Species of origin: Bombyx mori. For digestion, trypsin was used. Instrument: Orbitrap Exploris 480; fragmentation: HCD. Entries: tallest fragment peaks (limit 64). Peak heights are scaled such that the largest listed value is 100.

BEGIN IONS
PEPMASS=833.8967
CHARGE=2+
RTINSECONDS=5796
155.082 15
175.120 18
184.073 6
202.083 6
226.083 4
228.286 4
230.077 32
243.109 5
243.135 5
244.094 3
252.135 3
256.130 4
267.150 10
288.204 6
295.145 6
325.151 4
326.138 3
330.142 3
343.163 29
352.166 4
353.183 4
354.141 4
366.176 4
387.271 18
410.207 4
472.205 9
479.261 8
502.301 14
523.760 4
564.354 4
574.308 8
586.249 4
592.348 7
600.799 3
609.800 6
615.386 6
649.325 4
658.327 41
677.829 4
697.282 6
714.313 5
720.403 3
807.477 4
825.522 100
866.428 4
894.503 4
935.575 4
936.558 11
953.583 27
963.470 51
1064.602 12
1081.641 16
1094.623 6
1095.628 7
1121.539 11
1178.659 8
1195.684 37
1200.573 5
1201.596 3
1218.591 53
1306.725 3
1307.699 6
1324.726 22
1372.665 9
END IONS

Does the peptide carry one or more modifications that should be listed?
Negative.

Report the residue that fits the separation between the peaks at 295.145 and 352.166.
The gap equals 57.021 and corresponds to glycine (G), which has a residue mass of 57.021.

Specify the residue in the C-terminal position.
Residue: arginine (R).

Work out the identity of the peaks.
175.120 (y1 +R) | 574.308 (y5) | 963.470 (y8 +PYE) | 1121.539 (y10 +GT) | 1218.591 (y11 +P) | 609.800 (y11²⁺) | 658.327 (y12²⁺ +P) | 1372.665 (y13 +G) | 295.145 (b2 +FF) | 352.166 (b3 +G) | 523.760 (y9-H2O²⁺) | 1200.573 (y11-H2O) | 600.799 (y11-H2O²⁺) | 649.325 (y12-H2O²⁺) | 677.829 (y13-H2O²⁺) | 267.150 (a2) | 226.083 (int. EGG-H2O) | 244.094 (int. EGG) | 252.135 (int. GPP) | 256.130 (int. PGT) | 343.163 (int. EGGV) | 353.183 (int. PPGT)

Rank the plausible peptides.
FFGPPGTPYEGGVWR
Estimated confidence: good, 90%
Not ruled out: none

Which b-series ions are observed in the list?
b2 and b3.